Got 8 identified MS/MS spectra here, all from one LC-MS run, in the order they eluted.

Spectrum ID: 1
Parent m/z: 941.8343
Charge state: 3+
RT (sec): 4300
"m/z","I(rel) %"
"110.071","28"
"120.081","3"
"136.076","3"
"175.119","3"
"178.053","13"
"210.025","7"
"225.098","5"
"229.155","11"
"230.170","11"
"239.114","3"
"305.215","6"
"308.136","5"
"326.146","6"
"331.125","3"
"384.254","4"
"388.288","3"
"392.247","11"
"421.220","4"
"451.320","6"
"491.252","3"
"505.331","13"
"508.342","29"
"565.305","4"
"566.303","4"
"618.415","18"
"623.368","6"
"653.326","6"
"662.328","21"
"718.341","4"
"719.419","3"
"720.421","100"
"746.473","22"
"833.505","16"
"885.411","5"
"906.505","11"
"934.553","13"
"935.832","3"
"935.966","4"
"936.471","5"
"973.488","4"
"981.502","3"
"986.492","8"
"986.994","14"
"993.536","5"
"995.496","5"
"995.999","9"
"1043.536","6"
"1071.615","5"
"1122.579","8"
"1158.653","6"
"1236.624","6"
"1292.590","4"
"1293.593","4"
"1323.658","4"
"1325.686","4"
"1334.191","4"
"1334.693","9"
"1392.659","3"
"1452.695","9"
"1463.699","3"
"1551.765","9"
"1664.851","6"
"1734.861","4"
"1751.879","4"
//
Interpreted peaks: 451.32 y1 +K[TMTpro], 508.34 y2 +G, 623.37 y3 +N[Deamidated], 720.42 y4 +P, 833.51 y5 +I, 934.55 y6 +T, 1071.62 y7 +H, 1158.65 y8 +S, 392.25 b1 +[TMTpro]-S, 505.33 b2 +I, 618.42 b3 +L, 746.47 b4 +Q, 906.51 b5 +C[Carbamidomethyl], 993.54 b6 +S, 1122.58 b7 +E, 1236.62 b8 +N, 1323.66 b9 +S, 1452.70 b10 +E, 1551.77 b11 +V, 1664.85 b12 +I, 1751.88 b13 +S, 995.50 b15++ +HT, 1734.86 b13-NH3, 935.97 b14-H2O++, 986.49 b15-H2O++, 1043.54 b16-NH3++, 935.83 precursor-NH3+++, 225.10 int. SH, 239.11 int. HT, 308.14 int. SHT-H2O, 326.15 int. SHT, 331.13 int. SEN, 110.07 imm. H, 305.22 cleaved tag, 936.47 b14-H2O++ isotope, 986.99 b15-H2O++ isotope, 996.00 b15++ isotope
Assignment: [TMTpro]-SILQC[Carbamidomethyl]SENSEVISHTIPN[Deamidated]GK[TMTpro] with an M+1 precursor - high
Residues the ladder does not order: none

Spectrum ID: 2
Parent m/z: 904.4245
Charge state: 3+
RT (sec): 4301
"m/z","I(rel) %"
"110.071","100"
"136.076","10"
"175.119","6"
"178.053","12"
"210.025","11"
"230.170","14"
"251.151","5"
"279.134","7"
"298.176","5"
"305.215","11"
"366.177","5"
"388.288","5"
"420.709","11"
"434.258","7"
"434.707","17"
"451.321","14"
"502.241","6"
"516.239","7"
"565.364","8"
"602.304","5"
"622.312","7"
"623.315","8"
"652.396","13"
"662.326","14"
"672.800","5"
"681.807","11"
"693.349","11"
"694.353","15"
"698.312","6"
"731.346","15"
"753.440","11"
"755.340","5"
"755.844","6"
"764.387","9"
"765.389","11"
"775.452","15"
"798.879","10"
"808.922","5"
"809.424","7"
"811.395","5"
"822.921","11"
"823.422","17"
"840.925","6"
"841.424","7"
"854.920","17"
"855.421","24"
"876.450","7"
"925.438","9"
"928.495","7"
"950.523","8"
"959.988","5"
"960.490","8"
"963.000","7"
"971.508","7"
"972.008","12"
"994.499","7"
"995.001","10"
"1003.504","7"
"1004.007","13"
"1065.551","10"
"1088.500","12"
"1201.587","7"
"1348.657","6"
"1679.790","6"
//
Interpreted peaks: 175.12 y1 +R, 698.31 y6, 811.40 y7 +L, 925.44 y8 +N, 1088.50 y9 +Y, 1201.59 y10 +L, 1348.66 y11 +F, 1679.79 y14 +TTE, 602.30 b2 +[TMTpro]-C[Carbamidomethyl]H, 731.35 b3 +E, 366.18 b3++, 434.71 b4++ +H, 516.24 b5++ +Y, 681.81 b8++ +TTE, 755.34 b9++ +F, 672.80 b8-H2O++, 110.07 imm. H, 136.08 imm. Y, 305.22 cleaved tag, 755.84 b9++ isotope
Assignment: [TMTpro]-C[Carbamidomethyl]HEHYTTEFLYNLYSSEGR with an M+1 precursor - very high
Residues the ladder does not order: C1-H2, T6-E8, Y14-G18

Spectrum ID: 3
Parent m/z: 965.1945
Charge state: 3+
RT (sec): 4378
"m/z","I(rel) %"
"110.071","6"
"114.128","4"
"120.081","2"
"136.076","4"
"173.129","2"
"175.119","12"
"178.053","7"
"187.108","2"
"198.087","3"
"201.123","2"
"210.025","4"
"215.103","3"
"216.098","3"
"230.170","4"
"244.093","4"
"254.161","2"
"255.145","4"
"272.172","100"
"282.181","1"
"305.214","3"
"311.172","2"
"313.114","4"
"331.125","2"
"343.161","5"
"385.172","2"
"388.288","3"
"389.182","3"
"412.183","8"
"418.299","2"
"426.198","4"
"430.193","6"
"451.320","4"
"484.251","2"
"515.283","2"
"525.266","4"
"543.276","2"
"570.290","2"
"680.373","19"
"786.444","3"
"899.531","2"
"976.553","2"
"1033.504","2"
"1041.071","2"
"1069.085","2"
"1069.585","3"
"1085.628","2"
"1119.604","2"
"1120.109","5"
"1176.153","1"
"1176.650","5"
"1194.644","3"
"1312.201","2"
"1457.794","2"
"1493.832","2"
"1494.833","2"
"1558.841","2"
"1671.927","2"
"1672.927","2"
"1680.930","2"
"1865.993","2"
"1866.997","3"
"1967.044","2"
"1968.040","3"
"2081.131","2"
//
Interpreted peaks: 175.12 y1 +R, 272.17 y2 +P, 484.25 y4 +PD, 680.37 y6 +PV, 1033.50 y9 +HTD, 1069.09 y17++, 1119.60 y18++ +T, 1176.15 y19++ +L, 215.10 b2 +VD, 343.16 b3 +Q, 430.19 b4 +S, 543.28 b5 +I, 254.16 y2-H2O, 255.15 y2-NH3, 412.18 b4-H2O, 525.27 b5-H2O, 187.11 a2, 515.28 a5, 173.13 int. SI-CO, 198.09 int. QS-H2O, 201.12 int. SI, 216.10 int. QS, 244.09 int. DQ, 313.11 int. DQS-H2O, 331.13 int. DQS, 786.44 int. K[TMTpro]HTD, 110.07 imm. H, 305.21 cleaved tag, 1069.59 y17++ isotope
Assignment: VDQSILTGESVSVIK[TMTpro]HTDPVPDPR - high
Residues the ladder does not order: V1-D2, G8-K15, H16-D18, P19-V20, P21-D22

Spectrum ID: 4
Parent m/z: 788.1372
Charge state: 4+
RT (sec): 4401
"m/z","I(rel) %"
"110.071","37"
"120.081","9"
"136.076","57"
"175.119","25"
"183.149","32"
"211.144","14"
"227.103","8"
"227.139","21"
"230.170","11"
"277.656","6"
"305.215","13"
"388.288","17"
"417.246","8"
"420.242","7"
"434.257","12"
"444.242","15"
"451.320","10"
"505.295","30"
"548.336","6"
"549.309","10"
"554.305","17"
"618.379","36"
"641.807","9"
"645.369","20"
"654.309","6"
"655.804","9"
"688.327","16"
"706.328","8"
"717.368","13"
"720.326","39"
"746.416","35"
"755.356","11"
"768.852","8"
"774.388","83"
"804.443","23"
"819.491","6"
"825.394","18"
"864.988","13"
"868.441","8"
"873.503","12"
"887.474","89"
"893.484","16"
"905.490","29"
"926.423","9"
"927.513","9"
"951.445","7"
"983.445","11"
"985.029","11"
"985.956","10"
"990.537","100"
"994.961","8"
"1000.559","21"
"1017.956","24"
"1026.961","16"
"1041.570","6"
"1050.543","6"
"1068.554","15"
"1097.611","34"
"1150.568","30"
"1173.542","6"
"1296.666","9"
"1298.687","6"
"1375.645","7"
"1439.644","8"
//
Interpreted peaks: 175.12 y1 +R, 417.25 y3 +IE, 554.31 y4 +H, 277.66 y4++, 717.37 y5 +Y, 774.39 y6 +G, 887.47 y7 +L, 444.24 y7++, 1000.56 y8 +I, 1097.61 y9 +P, 549.31 y9++, 1298.69 y12 +GGS, 420.24 b1 +[TMTpro]-D, 654.31 b3 +SM[Oxidation], 755.36 b4 +T, 868.44 b5 +I, 1173.54 b7 +SW[Dioxidation], 655.80 b8++ +H, 1439.64 b9 +E, 720.33 b9++, 768.85 b10++ +P, 825.39 b11++ +L, 926.42 b13++ +SD, 983.45 b15++ +GG, 1026.96 b16++ +S, 804.44 b5-CH4SO, 1375.65 b9-CH4SO, 1017.96 b16-H2O++, 183.15 int. PL-CO, 211.14 int. PL, 227.10 int. EP, 110.07 imm. H, 136.08 imm. Y, 305.22 cleaved tag
Assignment: [TMTpro]-DSM[Oxidation]TISW[Dioxidation]HEPLSDGGSPILGYHIER - high
Residues the ladder does not order: S2-M3, S6-W7, S12-D13, I23-E24

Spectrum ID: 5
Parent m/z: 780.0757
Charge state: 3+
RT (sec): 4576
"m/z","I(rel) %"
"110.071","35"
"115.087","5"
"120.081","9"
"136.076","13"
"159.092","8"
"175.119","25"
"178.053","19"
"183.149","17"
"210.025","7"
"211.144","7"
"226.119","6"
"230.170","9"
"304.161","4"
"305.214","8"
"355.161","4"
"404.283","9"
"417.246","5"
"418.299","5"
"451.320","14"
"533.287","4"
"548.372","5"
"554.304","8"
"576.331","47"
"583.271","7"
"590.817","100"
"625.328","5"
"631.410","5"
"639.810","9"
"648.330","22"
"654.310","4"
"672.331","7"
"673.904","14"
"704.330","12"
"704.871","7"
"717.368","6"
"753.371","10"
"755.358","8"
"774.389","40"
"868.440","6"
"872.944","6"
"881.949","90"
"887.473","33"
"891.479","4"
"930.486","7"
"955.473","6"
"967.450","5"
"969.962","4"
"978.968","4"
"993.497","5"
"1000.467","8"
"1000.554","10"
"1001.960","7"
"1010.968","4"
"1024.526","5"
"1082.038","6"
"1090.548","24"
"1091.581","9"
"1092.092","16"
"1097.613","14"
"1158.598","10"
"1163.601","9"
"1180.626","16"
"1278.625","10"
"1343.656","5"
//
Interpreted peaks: 175.12 y1 +R, 753.37 y6, 1180.63 y10, 590.82 y10++, 648.33 y11++ +N[Deamidated], 704.87 y12++ +L, 881.95 y15++ +PQE, 404.28 b1 +[TMTpro]-V, 576.33 b3 +GD, 930.49 b6 +PQE, 1158.60 b8 +LN[Deamidated], 993.50 y8-NH3, 1163.60 y10-NH3, 1278.63 y11-NH3, 639.81 y11-NH3++, 872.94 y15-H2O++, 226.12 int. PQ, 355.16 int. PQE, 583.27 int. PQELN[Deamidated], 120.08 imm. F, 305.21 cleaved tag
Assignment: [TMTpro]-VGDPQELN[Deamidated]GITRSLC[Carbamidomethyl]AFR - high
Residues the ladder does not order: G2-D3, P4-E6, G9-R12, S13-F17

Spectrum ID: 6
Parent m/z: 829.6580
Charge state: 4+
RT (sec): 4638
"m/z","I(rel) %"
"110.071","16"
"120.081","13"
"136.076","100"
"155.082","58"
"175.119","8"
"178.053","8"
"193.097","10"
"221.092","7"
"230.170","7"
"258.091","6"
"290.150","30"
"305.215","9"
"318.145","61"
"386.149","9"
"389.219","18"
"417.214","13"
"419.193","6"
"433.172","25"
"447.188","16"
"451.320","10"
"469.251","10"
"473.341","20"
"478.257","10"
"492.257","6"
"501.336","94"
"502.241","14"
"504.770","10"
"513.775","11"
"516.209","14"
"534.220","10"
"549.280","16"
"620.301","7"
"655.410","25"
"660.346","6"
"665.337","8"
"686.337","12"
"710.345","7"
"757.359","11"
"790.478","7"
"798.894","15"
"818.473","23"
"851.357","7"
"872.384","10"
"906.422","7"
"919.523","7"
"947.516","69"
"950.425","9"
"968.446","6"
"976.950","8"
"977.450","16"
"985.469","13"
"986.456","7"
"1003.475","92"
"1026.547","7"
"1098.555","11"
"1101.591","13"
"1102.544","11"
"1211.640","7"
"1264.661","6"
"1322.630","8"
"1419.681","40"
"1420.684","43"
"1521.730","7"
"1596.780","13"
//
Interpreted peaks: 175.12 y1 +R, 492.26 y4 +PGY, 549.28 y5 +G, 686.34 y6 +H, 906.42 y8 +GY, 1003.48 y9 +P, 502.24 y9++, 1102.54 y10 +V, 1322.63 y12 +GY, 1419.68 y13 +P, 710.35 y13++, 976.95 y18++, 501.34 b2 +[TMTpro]-PV, 655.41 b4 +PG, 818.47 b5 +Y, 947.52 b6 +E, 1101.59 b8 +PG, 1264.66 b9 +Y, 986.46 y9-NH3, 968.45 y18-NH3++, 473.34 a2, 790.48 a5, 919.52 a6, 155.08 int. PG, 193.10 int. GY-CO, 221.09 int. GY, 318.15 int. PGY, 417.21 int. VPGY, 419.19 int. TPGY, 433.17 int. PGYD, 447.19 int. PGYE, 534.22 int. PGYDT, 110.07 imm. H, 136.08 imm. Y, 305.22 cleaved tag, 977.45 y18++ isotope, 1420.68 y13 isotope
Assignment: [TMTpro]-PVPGYEPGYVPGYDTPGYVPGYHGPGYR - very high
Residues the ladder does not order: P1-V2, P3-G4, P7-G8, P11-T15, G17-Y18, G21-Y22, P25-Y27

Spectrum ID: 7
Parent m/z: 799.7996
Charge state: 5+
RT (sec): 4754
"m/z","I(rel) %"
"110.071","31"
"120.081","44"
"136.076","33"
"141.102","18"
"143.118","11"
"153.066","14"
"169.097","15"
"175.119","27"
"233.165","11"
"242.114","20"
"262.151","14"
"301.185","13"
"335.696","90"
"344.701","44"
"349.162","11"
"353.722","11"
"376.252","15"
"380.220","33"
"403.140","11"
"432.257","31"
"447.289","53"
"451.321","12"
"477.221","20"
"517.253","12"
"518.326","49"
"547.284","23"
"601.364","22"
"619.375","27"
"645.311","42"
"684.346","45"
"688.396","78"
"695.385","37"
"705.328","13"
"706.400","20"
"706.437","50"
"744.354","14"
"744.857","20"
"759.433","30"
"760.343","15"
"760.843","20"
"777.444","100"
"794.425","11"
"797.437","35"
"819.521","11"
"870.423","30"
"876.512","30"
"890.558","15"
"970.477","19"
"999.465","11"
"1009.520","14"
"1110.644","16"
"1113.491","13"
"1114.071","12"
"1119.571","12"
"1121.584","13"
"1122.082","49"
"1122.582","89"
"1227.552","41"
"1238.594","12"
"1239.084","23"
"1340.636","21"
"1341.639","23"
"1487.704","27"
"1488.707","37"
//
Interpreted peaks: 175.12 y1 +R, 262.15 y2 +S, 432.26 y4 +AV, 547.28 y5 +D, 684.35 y6 +H, 870.42 y7 +W, 999.47 y8 +E, 1227.55 y10 +NN, 1340.64 y11 +I, 1487.70 y12 +F, 744.35 y12++, 376.25 b1 +[TMTpro]-A, 447.29 b2 +A, 518.33 b3 +A, 619.38 b4 +T, 706.40 b5 +S, 777.44 b6 +A, 876.51 b7 +V, 601.36 b4-H2O, 688.40 b5-H2O, 759.43 b6-H2O, 141.10 int. PA-CO, 169.10 int. PA, 349.16 int. PNH, 403.14 int. C[Carbamidomethyl]NQ, 477.22 int. PNHQ, 517.25 int. PAPNH, 645.31 int. PAPNHQ, 110.07 imm. H, 120.08 imm. F, 744.86 y12++ isotope, 1341.64 y11 isotope, 1488.71 y12 isotope
Assignment: [TMTpro]-AAATSAVPAPNHQPEVFC[Carbamidomethyl]NQIFINNEWHDAVSR - very high
Residues the ladder does not order: P8-I21, A30-V31

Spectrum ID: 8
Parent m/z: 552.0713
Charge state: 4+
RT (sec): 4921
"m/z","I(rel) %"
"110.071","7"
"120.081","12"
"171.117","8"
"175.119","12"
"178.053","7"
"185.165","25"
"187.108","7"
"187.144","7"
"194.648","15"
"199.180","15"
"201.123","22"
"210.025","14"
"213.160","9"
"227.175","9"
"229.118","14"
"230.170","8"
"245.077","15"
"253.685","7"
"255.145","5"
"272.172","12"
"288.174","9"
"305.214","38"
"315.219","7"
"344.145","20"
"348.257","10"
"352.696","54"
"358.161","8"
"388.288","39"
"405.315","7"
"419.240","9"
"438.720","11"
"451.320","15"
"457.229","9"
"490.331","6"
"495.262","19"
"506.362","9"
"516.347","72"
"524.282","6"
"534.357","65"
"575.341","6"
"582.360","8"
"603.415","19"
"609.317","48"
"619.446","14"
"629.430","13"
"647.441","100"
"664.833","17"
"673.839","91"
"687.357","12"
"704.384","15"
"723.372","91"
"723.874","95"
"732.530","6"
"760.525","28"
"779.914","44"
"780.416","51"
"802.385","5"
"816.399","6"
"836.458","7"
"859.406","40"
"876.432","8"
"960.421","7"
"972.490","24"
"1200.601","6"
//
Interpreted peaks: 175.12 y1 +R, 272.17 y2 +P, 419.24 y3 +F, 575.34 y4 +R, 288.17 y4++, 704.38 y5 +E, 352.70 y5++, 876.43 y7 +GD, 438.72 y7++, 495.26 y8++ +L, 609.32 y10++ +DI, 673.84 y11++ +E, 723.37 y12++ +V, 779.91 y13++ +L, 836.46 y14++ +L, 534.36 b2 +K[TMTpro]T, 647.44 b3 +L, 760.53 b4 +L, 255.15 y2-NH3, 687.36 y5-NH3, 802.39 y6-NH3, 859.41 y7-NH3, 972.49 y8-NH3, 1200.60 y10-NH3, 664.83 y11-H2O++, 516.35 b2-H2O, 629.43 b3-H2O, 315.22 b3-H2O++, 405.32 a1, 506.36 a2, 619.45 a3, 732.53 a4, 185.17 int. LV-CO, 199.18 int. LL-CO, 201.12 int. VE-CO, 213.16 int. LV, 227.18 int. LL, 229.12 int. VE, 245.08 int. ED, 344.15 int. VED, 358.16 int. EDI, 457.23 int. LVED, 120.08 imm. F, 305.21 cleaved tag, 723.87 y12++ isotope, 780.42 y13++ isotope
Assignment: K[TMTpro]TLLVEDILGDERFPR - very high
Residues the ladder does not order: K1-T2, D7-I8, G10-D11

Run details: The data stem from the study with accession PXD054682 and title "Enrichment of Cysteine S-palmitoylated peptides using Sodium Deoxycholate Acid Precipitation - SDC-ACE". The study's record names Acyrthosiphon pisum and Mus musculus. The sample: material: tissue membrane protein fraction (pooled TMT mix of six tissues); tmt channels: kidney, heart, brain, liver, brown adipose tissue, white adipose tissue (2 replicates each), tissue mixture; extract: SDC-ACE enriched de-palmitoylated peptides; method: TMTpro labelling, high pH RP fractionation, Orbitrap Exploris 480, HCD; fraction: high pH fraction 05. The protease used was trypsin. Fragmentation was carried out by HCD.